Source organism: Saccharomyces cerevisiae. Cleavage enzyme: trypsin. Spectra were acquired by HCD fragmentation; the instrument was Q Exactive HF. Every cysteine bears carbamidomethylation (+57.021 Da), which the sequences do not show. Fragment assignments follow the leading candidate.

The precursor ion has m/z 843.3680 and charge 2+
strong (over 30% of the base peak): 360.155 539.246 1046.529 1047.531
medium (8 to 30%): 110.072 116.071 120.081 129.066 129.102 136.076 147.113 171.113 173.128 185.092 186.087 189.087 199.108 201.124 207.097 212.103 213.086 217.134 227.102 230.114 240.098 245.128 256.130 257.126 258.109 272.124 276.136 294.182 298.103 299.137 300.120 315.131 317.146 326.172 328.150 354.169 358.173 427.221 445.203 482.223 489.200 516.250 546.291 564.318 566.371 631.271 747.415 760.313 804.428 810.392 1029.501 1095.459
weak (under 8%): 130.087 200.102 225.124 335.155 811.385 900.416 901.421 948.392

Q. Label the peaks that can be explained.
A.
| m/z | ion |
|---|---|
| 207.10 | y2 +TS |
| 335.16 | y3 +Q |
| 272.12 | b3 +VGD |
| 631.27 | b6 +PFD |
| 760.31 | b7 +E |
| 948.39 | b9 +ST |
| 1095.46 | b10 +F |
| 189.09 | y2-H2O |
| 317.15 | y3-H2O |
| 445.20 | y5-H2O |
| 129.10 | a2 |
| 257.13 | internal-QGA |
| 358.17 | internal-GAQT |
| 360.16 | internal-DPF |
| 489.20 | internal-PFDE |
| 120.08 | immonium F |

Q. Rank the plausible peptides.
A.
  VGDPFDESTFQGAQTS (0.99)